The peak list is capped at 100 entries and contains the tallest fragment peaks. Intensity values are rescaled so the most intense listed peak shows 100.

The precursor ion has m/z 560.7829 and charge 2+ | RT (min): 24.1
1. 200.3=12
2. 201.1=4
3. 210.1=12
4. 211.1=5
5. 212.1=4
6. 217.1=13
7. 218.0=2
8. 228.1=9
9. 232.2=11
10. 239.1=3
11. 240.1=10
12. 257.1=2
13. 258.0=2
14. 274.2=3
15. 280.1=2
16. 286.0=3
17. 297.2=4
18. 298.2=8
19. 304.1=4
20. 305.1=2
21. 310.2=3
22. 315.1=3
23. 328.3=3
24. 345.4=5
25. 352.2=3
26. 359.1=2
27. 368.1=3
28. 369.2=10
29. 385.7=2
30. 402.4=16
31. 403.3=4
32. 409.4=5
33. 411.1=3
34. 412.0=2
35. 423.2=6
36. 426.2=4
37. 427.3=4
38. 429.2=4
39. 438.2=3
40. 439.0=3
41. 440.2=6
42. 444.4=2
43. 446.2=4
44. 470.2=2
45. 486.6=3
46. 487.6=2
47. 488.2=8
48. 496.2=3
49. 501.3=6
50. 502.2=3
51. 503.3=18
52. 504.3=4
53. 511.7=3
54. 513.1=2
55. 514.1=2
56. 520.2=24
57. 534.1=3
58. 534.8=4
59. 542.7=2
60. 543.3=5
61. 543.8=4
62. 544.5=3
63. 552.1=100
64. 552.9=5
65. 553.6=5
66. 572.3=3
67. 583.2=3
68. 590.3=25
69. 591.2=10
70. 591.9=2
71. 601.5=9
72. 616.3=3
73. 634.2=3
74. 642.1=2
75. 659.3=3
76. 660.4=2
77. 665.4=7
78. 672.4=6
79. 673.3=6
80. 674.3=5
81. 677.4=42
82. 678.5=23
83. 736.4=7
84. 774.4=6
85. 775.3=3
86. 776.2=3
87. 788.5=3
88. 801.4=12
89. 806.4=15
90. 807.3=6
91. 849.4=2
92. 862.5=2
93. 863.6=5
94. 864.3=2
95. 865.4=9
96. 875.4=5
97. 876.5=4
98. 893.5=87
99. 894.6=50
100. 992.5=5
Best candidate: QVSESSGTIGR [99%]
Molecular formula: C44H77N15O19 | Calculated monoisotopic mass: 1119.5520 Da | Share of listed intensity explained: 58% | Measured neutral mass: 1119.551 Da | Peptide ends: one end was not made by the enzyme | Order not shown by the fragments: G10-R11
Annotation: 210.1 b2-H2O+; 228.1 b2+; 232.2 y2+; 297.2 b3-H2O+; 298.2 b3-NH3+; 315.1 b3+; 328.3 y3-NH3+; 345.4 y3+; 426.2 b4-H2O+; 427.3 b4-NH3+; 446.2 y4+; 503.3 y5+; 504.3 y5+ M+1; 552.1 precursor-H2O++; 572.3 y6-H2O+; 590.3 y6+; 591.2 y6+ M+1; 659.3 y7-H2O+; 677.4 y7+; 678.5 y7+ M+1; 788.5 y8-H2O+; 806.4 y8+; 807.3 y8+ M+1; 875.4 y9-H2O+; 893.5 y9+; 894.6 y9+ M+1; 992.5 y10+

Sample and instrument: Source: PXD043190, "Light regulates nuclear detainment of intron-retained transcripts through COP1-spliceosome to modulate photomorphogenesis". Sample from Arabidopsis thaliana. Recorded for this sample: genotype: DCS6 overexpression (YFP tag); treatment: immunoprecipitation bait DCS6 (YFP tag). Peptides were generated by digestion with trypsin. For these measurements the instrument was Orbitrap Fusion and fragmentation was done by HCD. Low-resolution MS/MS; allow 0.5 m/z on fragment masses.